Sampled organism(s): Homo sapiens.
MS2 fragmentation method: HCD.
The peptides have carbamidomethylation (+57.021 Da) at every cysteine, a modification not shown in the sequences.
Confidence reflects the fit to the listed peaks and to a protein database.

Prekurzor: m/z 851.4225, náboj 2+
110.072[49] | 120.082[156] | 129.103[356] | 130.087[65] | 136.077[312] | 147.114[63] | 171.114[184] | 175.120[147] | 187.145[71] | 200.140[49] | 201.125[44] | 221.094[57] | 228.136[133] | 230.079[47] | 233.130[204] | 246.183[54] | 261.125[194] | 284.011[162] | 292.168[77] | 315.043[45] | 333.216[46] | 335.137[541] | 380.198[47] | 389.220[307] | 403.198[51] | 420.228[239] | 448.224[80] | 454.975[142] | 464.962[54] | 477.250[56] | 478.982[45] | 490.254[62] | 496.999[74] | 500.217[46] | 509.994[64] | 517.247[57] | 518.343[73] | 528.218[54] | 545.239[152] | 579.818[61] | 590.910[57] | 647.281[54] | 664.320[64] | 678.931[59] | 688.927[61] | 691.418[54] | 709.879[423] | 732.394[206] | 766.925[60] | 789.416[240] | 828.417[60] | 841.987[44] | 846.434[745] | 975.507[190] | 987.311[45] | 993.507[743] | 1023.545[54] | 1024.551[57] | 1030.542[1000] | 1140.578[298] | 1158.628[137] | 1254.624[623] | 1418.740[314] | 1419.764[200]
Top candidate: YGNINFFGGPSNTSVK
Reliability: very high, 99%
Modified residues: none | Formula: C77H112N20O24 | Mass error: +8.6 ppm | Cleavages seen: 11 of 15 | Observed mass: 1700.830 Da | Residues whose order the peaks leave open: Y1-G2, P10-T13
Peak annotations:
120.082,F immonium
129.103,y1-H2O
130.087,y1-NH3
136.077,Y immonium
147.114,y1
200.140,NI-CO internal
221.094,b2
228.136,NI internal
246.183,y2
333.216,y3
335.137,b3
420.228,a4
448.224,b4
545.239,b5-NH3
732.394,y7
789.416,y8
846.434,y9
993.507,y10
1140.578,y11
1254.624,y12